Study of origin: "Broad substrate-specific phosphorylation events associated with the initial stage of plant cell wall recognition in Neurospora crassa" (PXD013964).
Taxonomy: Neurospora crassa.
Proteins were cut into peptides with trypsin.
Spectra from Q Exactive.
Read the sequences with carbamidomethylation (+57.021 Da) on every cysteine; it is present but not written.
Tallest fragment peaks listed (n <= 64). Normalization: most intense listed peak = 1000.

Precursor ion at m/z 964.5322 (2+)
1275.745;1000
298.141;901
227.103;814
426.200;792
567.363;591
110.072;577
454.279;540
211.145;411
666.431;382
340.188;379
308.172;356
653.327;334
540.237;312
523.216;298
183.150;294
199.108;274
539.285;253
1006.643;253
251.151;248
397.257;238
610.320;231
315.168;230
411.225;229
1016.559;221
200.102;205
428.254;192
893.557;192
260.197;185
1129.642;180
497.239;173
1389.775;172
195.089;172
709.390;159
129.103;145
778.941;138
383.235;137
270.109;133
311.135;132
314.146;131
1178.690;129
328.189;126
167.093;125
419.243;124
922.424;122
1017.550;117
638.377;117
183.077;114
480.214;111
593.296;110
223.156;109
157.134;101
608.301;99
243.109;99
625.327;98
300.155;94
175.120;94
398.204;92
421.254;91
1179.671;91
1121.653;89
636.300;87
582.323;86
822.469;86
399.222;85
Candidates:
1) IPEAQNPGDINIVLGHLK [confident]
PTMs: none; Elemental formula: C86H142N24O26; Error: -1.5 ppm; Source protein: Elongation factor 3 (NCU07922, Q7S9Z6); Taxon: Neurospora crassa; Observed mass: 1927.050 Da; Residues the ladder does not order: I1-P2, G8-D9, N11-I12, L17-K18
Annotated peaks: 110.07 is imm H; 129.10 is y1-H2O; 167.09 is GH-CO internal; 183.15 is a2; 195.09 is GH internal; 199.11 is PE-CO internal; 200.10 is AQ internal; 211.15 is b2; 223.16 is HL-CO internal; 227.10 is PE internal; 243.11 is QN internal; 251.15 is HL internal; 260.20 is y2; 270.11 is PGD internal; 298.14 is PEA internal; 308.17 is LGH internal; 314.15 is AQN internal; 340.19 is b3; 397.26 is y3; 411.23 is b4; 421.25 is LGHL internal; 426.20 is PEAQ internal; 454.28 is y4; 497.24 is PGDIN internal; 539.29 is b5; 567.36 is y5; 610.32 is PGDINI internal; 636.30 is b6-NH3; 638.38 is y12++; 653.33 is b6; 666.43 is y6; 893.56 is y8; 922.42 is b9; 1006.64 is y9; 1178.69 is y11; 1275.75 is y12